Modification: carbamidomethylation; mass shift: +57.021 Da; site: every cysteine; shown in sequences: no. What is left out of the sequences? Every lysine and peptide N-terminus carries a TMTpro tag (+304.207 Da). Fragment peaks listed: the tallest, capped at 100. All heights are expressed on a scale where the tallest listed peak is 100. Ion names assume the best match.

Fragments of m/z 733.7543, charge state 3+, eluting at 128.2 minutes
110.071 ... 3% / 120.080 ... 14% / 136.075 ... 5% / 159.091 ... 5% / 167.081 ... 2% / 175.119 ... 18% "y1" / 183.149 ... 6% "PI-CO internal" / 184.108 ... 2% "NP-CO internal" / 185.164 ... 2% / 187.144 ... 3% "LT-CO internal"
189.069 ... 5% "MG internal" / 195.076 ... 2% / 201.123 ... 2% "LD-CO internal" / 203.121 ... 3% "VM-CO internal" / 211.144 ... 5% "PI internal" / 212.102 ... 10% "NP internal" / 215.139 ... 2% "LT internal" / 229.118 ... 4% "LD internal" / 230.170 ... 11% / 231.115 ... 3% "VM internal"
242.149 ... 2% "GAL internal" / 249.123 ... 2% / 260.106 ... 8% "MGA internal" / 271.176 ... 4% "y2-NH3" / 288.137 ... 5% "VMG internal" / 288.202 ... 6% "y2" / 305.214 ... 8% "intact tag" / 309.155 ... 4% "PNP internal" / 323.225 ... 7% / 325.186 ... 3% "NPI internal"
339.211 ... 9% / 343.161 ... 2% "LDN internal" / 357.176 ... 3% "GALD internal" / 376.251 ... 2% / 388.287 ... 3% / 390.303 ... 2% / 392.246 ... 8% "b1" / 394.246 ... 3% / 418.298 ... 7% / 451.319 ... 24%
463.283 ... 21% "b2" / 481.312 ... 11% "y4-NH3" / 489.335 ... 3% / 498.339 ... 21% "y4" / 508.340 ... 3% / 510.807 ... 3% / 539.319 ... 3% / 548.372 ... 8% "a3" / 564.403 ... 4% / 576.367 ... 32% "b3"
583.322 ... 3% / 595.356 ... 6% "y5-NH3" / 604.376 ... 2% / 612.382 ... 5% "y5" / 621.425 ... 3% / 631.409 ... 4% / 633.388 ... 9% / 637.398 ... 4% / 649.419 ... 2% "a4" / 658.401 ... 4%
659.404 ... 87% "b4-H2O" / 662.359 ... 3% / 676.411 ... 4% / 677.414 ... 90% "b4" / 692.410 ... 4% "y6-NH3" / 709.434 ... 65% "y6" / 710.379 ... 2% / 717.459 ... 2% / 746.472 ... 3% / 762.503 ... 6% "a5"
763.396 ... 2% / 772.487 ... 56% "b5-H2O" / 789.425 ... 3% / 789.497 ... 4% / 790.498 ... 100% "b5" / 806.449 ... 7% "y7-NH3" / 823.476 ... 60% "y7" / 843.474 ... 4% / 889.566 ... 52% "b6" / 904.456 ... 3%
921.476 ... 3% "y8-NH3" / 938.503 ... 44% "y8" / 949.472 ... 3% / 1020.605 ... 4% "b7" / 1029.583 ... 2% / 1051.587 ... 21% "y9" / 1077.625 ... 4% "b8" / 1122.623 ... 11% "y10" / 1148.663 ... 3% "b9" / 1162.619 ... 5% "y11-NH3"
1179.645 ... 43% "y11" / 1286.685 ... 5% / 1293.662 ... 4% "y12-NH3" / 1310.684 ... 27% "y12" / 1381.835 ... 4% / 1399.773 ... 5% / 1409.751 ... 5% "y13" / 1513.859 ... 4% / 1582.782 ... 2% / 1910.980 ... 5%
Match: SALTLVMGALDNPNPILR
Match probability: 0.99
Mods: only the fixed ones | Elemental formula: C91[13C]7H168N24[15N]2O28S | Explained intensity: 82% | Bonds covered: 16 of 17 | Neutral mass: 2198.241 Da

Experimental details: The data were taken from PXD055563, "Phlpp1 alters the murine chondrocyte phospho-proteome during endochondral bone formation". The biological material was derived from Mus musculus. Recorded for this sample: material: chondrocytes; extract: total protein (unenriched); fraction: 10. The peptides result from digestion with trypsin. Acquired on Orbitrap Fusion Lumos.